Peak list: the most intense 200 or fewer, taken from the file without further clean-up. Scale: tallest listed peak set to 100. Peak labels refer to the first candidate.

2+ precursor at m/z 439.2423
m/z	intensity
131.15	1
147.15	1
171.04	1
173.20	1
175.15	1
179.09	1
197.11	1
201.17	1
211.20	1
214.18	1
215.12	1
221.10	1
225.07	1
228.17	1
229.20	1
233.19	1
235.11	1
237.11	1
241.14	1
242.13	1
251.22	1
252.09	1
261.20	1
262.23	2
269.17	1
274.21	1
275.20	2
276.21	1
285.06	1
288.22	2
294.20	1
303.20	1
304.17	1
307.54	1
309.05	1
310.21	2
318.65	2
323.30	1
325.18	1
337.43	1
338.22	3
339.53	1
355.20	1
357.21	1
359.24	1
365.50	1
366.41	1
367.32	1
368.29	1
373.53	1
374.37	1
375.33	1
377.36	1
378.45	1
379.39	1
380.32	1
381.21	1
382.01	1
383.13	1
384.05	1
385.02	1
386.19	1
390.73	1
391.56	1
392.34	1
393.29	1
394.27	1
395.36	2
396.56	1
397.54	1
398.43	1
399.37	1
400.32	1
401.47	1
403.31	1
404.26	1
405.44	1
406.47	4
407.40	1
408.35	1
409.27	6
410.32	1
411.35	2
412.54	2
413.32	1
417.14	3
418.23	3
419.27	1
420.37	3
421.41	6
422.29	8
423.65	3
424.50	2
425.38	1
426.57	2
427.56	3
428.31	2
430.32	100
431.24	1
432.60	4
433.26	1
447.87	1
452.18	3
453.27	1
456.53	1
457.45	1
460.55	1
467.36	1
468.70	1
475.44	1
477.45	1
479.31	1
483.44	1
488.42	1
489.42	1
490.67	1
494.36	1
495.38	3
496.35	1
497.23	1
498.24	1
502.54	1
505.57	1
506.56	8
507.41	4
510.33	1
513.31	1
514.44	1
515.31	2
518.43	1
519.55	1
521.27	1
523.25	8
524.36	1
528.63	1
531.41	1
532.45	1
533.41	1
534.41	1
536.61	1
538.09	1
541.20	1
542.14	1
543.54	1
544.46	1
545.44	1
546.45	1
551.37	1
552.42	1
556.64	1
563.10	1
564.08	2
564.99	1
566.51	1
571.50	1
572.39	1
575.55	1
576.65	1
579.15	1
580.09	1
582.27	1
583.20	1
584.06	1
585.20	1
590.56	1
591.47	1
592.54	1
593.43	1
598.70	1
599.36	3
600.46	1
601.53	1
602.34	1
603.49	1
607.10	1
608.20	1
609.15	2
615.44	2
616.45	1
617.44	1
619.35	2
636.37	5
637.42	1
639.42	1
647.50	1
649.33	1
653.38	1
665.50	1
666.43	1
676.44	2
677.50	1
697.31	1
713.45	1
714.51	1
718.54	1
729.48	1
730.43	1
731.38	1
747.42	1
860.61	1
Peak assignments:
| m/z | ion |
|---|---|
| 262.23 | y2 |
| 409.27 | y3 |
| 523.25 | y4 |
| 636.37 | y5 |
| 318.65 | y5^2+ |
| 338.22 | b3-NH3 |
| 452.18 | b4-NH3 |
| 599.36 | b5-NH3 |
| 430.32 | prec-H2O^2+ |
| 410.32 | y3 M+1 |
| 453.27 | b4-NH3 M+1 |
| 524.36 | y4 M+1 |
| 600.46 | b5-NH3 M+1 |
| 637.42 | y5 M+1 |
Leading candidate: QLLNFDK
Confidence: probable, 95%
Modifications: none
Formula: C40H64N10O12
Precursor error: -0.5 ppm
Cleavages seen: 4 of 6
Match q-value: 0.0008
Protein match: 1,4-alpha-glucan branching enzyme (glgB, Q182L3)
Position in protein: 550-556
Taxon: Clostridioides difficile
Neutral mass: 876.470 Da
Order not fixed by the main ion series: Q1-L2, D6-K7

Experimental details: The biological source of the sample is Clostridioides difficile 630. Protease: trypsin. How were the spectra acquired? On LTQ Orbitrap Velos, using CID. Expect fragment mass errors of up to 0.5 m/z.